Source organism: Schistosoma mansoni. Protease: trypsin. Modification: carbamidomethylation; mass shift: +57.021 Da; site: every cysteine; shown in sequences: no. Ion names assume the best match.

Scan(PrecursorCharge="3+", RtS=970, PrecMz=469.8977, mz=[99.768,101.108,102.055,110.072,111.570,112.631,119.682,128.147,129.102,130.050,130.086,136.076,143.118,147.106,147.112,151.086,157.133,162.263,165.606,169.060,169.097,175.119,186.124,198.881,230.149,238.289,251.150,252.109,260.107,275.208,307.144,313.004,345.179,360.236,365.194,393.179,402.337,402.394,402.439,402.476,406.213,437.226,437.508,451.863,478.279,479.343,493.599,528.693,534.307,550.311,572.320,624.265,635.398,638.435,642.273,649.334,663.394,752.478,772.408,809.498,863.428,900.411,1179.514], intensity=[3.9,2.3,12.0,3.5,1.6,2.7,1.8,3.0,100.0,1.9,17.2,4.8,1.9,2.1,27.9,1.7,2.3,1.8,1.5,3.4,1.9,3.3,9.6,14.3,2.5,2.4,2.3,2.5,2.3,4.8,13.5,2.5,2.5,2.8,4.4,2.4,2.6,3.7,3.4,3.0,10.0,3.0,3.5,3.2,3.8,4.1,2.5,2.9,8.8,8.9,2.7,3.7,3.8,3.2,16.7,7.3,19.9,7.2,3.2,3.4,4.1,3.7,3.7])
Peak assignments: y1 147.11 | y2 307.14 | y3 406.21 | y4 534.31 | y5 649.33 | y7 863.43 | y1-18 129.10 | y1-17 130.09 | b2-18 169.06 | b6-18 642.27 | a1 102.06 | int(TKD) 345.18 | imm(K) 101.11
ID: EGETKDVDKVCK, near certain, 99%
Molecular formula: C57H98N16O23S
Theoretical neutral mass: 1406.6711 Da
Bonds covered: 6 of 11
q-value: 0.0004
Precursor neutral mass: 1406.671 Da
Residues whose order the peaks leave open: E1-K5, D6-V7
Likely interfering peptide: GKNHLIKK [z=2] - b2 186.12 | y2 275.21 | b4 437.23 | b5 550.31 | y5 638.44 | b6 663.39 | y6 752.48